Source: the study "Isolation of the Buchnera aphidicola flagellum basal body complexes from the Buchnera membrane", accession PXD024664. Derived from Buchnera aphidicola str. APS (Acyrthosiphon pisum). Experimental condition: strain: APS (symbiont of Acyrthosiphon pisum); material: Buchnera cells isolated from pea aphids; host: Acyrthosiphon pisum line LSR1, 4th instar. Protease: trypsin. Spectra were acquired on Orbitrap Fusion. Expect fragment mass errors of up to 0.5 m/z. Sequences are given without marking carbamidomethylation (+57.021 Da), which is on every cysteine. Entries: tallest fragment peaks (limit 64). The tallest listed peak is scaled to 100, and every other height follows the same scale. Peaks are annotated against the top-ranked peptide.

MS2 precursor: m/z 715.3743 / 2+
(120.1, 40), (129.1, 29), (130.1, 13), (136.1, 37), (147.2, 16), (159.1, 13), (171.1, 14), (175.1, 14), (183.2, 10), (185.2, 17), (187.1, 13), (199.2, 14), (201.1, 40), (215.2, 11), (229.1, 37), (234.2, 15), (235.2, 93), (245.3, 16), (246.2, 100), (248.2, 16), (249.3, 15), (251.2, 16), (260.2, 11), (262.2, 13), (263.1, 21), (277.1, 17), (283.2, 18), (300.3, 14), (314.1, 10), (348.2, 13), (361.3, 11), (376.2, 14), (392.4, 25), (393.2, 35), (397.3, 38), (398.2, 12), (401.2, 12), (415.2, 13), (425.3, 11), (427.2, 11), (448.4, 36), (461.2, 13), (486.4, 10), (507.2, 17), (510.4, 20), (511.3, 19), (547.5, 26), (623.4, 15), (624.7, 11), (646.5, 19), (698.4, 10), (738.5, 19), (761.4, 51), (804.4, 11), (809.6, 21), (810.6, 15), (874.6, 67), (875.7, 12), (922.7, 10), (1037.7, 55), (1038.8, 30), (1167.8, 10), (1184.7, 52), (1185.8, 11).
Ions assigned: y1 +K at 147.2; y2 +T at 248.2; y3 +L at 361.3; y4 +S at 448.4; y5 +V at 547.5; y6 +V at 646.5; y7 +D at 761.4; y8 +L at 874.6; y9 +Y at 1037.7; y10 +F at 1184.7; b2 +MN at 246.2; b3 +F at 393.2; y1-H2O at 129.1; b2-NH3 at 229.1; b3-NH3 at 376.2; imm F at 120.1; imm Y at 136.1; y8 M+1 at 875.7; y9 M+1 at 1038.8; y10 M+1 at 1185.8
ID: MNFYLDVVSLTK
Match confidence: high, 99%
Could also be: none
Modifications: none | Formula: C66H104N14O19S | Monoisotopic mass: 1428.7323 Da | Mass error: +1.2 ppm | Bonds covered: 10 of 11 | Observed mass: 1428.734 Da